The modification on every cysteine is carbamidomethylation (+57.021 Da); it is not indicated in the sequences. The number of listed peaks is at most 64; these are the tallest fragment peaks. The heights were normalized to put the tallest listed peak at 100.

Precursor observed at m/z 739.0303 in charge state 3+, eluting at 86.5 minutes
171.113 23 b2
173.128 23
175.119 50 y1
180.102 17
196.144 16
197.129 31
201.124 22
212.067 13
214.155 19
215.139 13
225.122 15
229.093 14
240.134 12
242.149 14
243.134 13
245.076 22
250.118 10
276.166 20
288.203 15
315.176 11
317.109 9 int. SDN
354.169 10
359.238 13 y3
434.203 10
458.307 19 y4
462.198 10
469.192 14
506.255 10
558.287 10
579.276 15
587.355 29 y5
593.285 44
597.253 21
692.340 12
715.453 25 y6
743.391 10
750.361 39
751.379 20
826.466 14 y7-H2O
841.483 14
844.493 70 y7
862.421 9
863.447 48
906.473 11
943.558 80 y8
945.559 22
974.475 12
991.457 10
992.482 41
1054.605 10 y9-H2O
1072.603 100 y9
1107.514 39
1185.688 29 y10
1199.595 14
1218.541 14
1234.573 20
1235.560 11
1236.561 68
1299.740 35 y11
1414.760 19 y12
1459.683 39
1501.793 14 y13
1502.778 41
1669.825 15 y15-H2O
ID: AVNNEGESDNLEVEKEVLAR, secure
Modifications: none; Elemental formula: C91H151N27O37; Intensity explained: 37%; Residues whose order the peaks leave open: A1-V2, N3-E7, L18-A19

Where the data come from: Source organism: Schistosoma mansoni. Recorded for this sample: material: male posterior third (back end); time: adult, 45 days after mouse infection; sex: male. Protease for the digest: trypsin.